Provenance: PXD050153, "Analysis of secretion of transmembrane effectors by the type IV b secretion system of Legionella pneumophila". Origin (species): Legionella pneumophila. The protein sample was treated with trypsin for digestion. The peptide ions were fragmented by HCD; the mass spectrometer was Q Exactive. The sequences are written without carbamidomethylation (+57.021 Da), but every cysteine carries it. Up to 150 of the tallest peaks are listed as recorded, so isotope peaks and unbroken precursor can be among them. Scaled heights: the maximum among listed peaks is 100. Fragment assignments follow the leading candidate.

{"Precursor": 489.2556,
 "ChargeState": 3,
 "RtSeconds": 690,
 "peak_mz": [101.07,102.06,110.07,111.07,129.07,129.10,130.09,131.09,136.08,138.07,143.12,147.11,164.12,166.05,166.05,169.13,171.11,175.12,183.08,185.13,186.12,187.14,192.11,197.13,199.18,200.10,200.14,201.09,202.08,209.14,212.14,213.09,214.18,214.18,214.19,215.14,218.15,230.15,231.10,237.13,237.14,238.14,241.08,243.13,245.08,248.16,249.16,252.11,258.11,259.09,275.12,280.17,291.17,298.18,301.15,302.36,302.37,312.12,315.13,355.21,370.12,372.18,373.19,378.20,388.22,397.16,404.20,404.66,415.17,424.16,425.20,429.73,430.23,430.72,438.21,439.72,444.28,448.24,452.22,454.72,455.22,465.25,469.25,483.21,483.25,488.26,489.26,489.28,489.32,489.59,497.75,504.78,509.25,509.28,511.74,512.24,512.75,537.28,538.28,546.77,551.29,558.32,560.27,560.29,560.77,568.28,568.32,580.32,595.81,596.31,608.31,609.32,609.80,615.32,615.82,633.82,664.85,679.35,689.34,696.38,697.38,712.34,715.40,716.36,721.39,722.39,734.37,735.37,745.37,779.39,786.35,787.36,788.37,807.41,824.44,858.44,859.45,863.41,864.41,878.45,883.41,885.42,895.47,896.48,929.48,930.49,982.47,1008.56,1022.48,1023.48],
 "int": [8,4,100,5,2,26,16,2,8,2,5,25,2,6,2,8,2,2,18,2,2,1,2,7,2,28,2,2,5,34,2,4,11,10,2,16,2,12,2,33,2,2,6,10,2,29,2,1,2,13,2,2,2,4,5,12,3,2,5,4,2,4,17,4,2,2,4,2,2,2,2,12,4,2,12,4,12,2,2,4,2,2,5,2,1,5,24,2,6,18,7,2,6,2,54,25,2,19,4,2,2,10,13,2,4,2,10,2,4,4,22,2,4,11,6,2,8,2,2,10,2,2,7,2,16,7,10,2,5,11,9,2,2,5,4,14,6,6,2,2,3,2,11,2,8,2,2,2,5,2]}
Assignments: Imm-H at 110.07 | Imm-H iso1 at 111.07 | y1-H2O at 129.10 | y1-NH3 at 130.09 | y1-NH3 iso1 at 131.09 | Imm-Y at 136.08 | int VA-CO at 143.12 | y1 at 147.11 | int PV-CO at 169.13 | int VA at 171.11 | int PV at 197.13 | int SN at 202.08 | a2 at 209.14 | y2-H2O at 230.15 | b2 at 237.13 | b2 iso1 at 238.14 | y2 at 248.16 | y2 iso1 at 249.16 | int PVT-H2O at 280.17 | int PVT at 298.18 | int VSN at 301.15 | b7²⁺ at 373.19 | int HYN at 415.17 | y7²⁺ at 429.73 | y7²⁺ iso1 at 430.23 | b4 at 438.21 | y4 at 444.28 | b8²⁺ at 454.72 | b8²⁺ iso1 at 455.22 | y8²⁺ at 465.25 | precursor-H2O³⁺ at 483.25 | precursor³⁺ at 489.26 | precursor³⁺ iso1 at 489.59 | a5 at 509.28 | b9²⁺ at 511.74 | b9²⁺ iso1 at 512.24 | b9²⁺ iso2 at 512.75 | b5 at 537.28 | b5 iso1 at 538.28 | y5 at 558.32 | b10²⁺ at 560.27 | b10²⁺ iso1 at 560.77 | a6 at 580.32 | b6 at 608.31 | b6 iso1 at 609.32 | b11²⁺ at 609.80 | y11²⁺ at 615.32 | y11²⁺ iso1 at 615.82 | y12²⁺ at 664.85 | y6 at 721.39 | y6 iso1 at 722.39 | b7 at 745.37 | y7 at 858.44 | y7 iso1 at 859.45 | y8 at 929.48 | y8 iso1 at 930.49 | b9 at 1022.48 | b9 iso1 at 1023.48
Peptide call: HVSNVAHYNPVTK - secure, 99%
Elemental formula: C65H100N20O19
Mass error: -1.6 ppm
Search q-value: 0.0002
Organism: Legionella pneumophila
Termini: one end was not made by the enzyme
Order not fixed by the main ion series: S3-N4